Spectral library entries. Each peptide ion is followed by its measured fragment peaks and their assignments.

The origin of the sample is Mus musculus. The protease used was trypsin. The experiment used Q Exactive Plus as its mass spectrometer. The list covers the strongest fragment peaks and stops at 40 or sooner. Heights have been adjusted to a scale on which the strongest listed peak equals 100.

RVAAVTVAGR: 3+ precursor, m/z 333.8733
70.066	13	?
72.081	100	imm. V
74.061	31	imm. T
84.045	6	?
84.081	10	?
86.097	21	?
110.071	7	?
112.087	6	imm. R-NH3
115.087	4	?
116.071	4	?
120.081	11	b2-NH3++
129.102	12	?
130.086	7	?
147.112	7	?
157.133	7	?
158.092	10	y1-NH3+
173.128	20	internal-VT-CO
175.119	24	y1+
201.123	7	internal-VT
204.134	10	?
215.113	8	y2-NH3+
232.140	14	y2+
260.160	3	?
275.170	4	?
286.150	8	y3-NH3+
303.177	66	y3+
326.218	8	?
327.212	9	b3+
362.185	5	?
370.255	22	a4+
398.250	60	b4+
402.245	34	y4+
433.218	8	?
469.323	22	a5+
497.318	29	b5+
503.293	27	y5+
554.338	5	?
570.373	6	a6+
580.355	17	b6-H2O+
598.367	10	b6+
Est. probability: 99%

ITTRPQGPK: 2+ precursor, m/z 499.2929
70.066	33	imm. P
72.081	5	?
74.060	5	imm. T
84.045	4	imm. Q-NH3
84.081	28	imm. K-NH3
86.097	100	imm. L/I
102.055	7	?
110.071	18	?
129.102	25	y1-H2O+
130.086	8	y1-NH3+
136.075	7	?
142.123	7	?
147.113	13	y1+
187.144	22	a2+
203.102	8	internal-TT
215.138	12	b2+
231.095	5	?
244.165	12	y2+
301.186	14	y3+
336.128	5	?
373.207	13	?
392.226	5	y7++
442.750	26	y8++
472.285	8	b4+
477.281	4	?
481.281	5	?
490.287	11	precursor-H2O++
490.780	7	precursor-NH3++
526.297	11	y5+
682.398	4	y6+
697.402	9	b6+
702.360	4	?
726.426	4	a7+
754.419	20	b7+
766.430	5	?
783.447	28	y7+
866.479	4	y8-H2O+
867.475	9	?
869.484	6	?
884.493	30	y8+
Est. probability: 99%

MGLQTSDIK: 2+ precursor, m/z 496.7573
104.053	55	imm. M
110.071	25	?
120.081	14	?
129.102	30	y1-H2O+
130.086	19	y1-NH3+
136.075	15	?
142.122	18	?
143.118	12	?
147.113	35	y1+
171.076	16	?
171.113	11	?
175.119	30	?
187.144	38	?
189.069	45	b2+
189.087	40	?
215.138	18	?
217.081	35	?
248.161	10	?
260.197	46	y2+
302.153	10	b3+
306.158	11	?
405.227	26	?
462.257	11	y4+
504.295	21	?
533.330	10	?
534.333	11	?
563.302	44	y5+
571.319	35	?
664.326	46	?
673.351	11	y6-H2O+
674.335	27	y6-NH3+
691.361	29	y6+
775.456	10	?
776.458	26	?
779.352	100	?
804.447	18	y7+
861.465	62	y8+
862.481	22	?
880.400	62	?
890.386	11	?
Est. probability: 99%